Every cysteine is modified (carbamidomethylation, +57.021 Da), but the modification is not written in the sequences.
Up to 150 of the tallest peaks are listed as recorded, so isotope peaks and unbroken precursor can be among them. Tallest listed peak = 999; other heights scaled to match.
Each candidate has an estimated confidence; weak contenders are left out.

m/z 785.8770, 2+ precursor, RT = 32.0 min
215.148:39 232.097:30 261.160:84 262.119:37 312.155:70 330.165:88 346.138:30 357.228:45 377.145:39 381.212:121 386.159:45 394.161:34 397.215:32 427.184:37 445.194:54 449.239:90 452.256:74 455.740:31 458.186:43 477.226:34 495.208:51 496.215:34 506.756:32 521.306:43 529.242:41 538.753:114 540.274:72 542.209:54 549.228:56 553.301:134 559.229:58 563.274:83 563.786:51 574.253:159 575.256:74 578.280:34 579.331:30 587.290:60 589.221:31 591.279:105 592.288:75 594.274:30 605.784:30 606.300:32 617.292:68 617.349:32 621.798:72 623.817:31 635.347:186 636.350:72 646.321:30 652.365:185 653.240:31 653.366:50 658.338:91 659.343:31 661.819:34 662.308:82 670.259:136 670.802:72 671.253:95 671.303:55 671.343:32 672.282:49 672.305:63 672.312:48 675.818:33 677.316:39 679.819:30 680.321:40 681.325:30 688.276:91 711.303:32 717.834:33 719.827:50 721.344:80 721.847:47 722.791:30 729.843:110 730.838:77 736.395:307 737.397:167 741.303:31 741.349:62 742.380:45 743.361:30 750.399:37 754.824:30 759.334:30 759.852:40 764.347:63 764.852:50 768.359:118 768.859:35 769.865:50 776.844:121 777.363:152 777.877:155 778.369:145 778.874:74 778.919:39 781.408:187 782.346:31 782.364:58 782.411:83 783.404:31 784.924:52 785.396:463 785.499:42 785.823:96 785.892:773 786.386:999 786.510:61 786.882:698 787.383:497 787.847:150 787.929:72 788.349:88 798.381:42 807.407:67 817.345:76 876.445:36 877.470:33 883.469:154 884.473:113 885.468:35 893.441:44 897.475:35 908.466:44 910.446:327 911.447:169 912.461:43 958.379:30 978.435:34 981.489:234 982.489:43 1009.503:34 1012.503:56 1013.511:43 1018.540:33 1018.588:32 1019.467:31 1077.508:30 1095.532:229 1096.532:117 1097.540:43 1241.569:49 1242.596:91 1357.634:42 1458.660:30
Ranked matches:
1) ETVDNEFTGGFINK - 0.90
Mods: none
Formula: C69H103N17O25
Error: +5.3 ppm
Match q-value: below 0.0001
Order not fixed by the main ion series: T2-V3, F11-I12, N13-K14
What each peak is: 261.160 -> y2, 521.306 -> y4, 635.347 -> y6, 736.395 -> y7, 883.469 -> y8, 1012.503 -> y9, 506.756 -> y9(2+), 563.786 -> y10(2+), 1241.569 -> y11, 721.344 -> y13(2+), 330.165 -> b3, 445.194 -> b4, 559.229 -> b5, 688.276 -> b6, 661.819 -> y12-18(2+), 662.308 -> y12-17(2+), 312.155 -> b3-18, 427.184 -> b4-18, 542.209 -> b5-17, 670.259 -> b6-18, 671.253 -> b6-17, 817.345 -> b7-18, 777.363 -> p-17(2+), 262.119 -> int GGF, 458.186 -> int VDNE, 636.350 -> y6 M+1, 721.847 -> y13(2+) M+1, 737.397 -> y7 M+1, 884.473 -> y8 M+1, 1013.511 -> y9 M+1
Likely co-fragmented peptide: ITDFNAEEVTAYAK/2 at m/z 786.38, with 381.212 -> y3, 591.279 -> b5, 652.365 -> y6, 781.408 -> y7, 910.446 -> y8, 981.489 -> y9, 1019.467 -> b9, 1095.532 -> y10, 1242.596 -> y11, 1458.660 -> y13

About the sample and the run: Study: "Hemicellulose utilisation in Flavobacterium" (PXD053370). The sample under study is from Flavobacterium sp. F52. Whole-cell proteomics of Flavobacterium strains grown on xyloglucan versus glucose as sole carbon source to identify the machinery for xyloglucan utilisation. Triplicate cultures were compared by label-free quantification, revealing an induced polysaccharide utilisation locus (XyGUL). The sample: strain: DSM2064 (UW101); material: whole cells; medium: minimal A medium with xyloglucan. Proteins were proteolysed with trypsin. The data come from Orbitrap Fusion.